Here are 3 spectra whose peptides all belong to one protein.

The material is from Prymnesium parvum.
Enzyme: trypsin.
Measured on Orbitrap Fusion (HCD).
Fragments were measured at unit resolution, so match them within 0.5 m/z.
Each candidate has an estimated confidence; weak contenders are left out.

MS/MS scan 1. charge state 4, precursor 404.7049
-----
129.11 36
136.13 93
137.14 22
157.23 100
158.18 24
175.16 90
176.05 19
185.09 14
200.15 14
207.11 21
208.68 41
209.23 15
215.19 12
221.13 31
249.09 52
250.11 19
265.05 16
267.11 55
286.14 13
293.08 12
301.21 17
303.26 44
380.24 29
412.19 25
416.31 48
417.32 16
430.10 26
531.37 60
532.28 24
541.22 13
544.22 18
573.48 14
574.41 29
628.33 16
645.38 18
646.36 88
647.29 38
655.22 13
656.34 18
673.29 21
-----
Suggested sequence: ALEHYENIDDLKR, 0.99
Interpreted peaks:
ion	m/z
a2 or y1-18	157.23
immonium Y	136.13
y1	175.16
y5	646.36
y4	531.37
y3	416.31
y2	303.26
y3^2	208.68
y5 isotope	647.29
y6^2	380.24
y4 isotope	532.28
y3 isotope	417.32
y5-18	628.33
b2	185.09

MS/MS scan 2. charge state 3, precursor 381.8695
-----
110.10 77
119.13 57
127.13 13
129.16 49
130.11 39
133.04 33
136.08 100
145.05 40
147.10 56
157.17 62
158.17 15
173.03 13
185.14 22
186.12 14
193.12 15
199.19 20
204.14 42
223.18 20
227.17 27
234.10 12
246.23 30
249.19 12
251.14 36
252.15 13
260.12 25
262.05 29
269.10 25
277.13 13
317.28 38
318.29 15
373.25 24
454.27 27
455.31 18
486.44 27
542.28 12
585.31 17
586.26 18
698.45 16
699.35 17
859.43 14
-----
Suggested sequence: LATC(cam)LMHLGK, 0.99
Interpreted peaks:
ion	m/z
immonium H	110.10
a2	157.17
y1	147.10
y1-18	129.16
y2	204.14
y3	317.28
y4	454.27
b2	185.14
y5	585.31
y6	698.45

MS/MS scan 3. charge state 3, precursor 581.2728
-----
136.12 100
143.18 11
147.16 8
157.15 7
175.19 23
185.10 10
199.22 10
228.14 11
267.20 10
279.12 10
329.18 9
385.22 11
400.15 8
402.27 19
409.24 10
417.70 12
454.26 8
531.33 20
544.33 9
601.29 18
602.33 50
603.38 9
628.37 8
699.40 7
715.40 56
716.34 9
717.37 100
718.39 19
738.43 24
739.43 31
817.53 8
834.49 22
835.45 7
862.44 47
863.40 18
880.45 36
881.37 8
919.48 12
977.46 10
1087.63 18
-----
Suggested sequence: VTREDNFYDAEQVR, 0.99
Interpreted peaks:
ion	m/z
y6	717.37
immonium Y	136.12
b6	715.40
y5	602.33
b7	862.44
y7	880.45
y1	175.19
y4	531.33
y3	402.27
y6 isotope	718.39
b5	601.29
b7 isotope	863.40
y3-17	385.22
b6 isotope	716.34
a3	329.18
y5 isotope	603.38
y7 isotope	881.37
y6-18	699.40
y1-18	157.15

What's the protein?
Clathrin heavy chain (AB1Y20_005212, A0AB34J4Q6).

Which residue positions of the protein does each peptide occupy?
ALEHYENIDDLKR (27-39), VTREDNFYDAEQVR (148-161), LATCLMHLGK (628-637).

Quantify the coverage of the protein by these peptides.
The sequence coverage is 37 of 1069 residues, equal to 3%.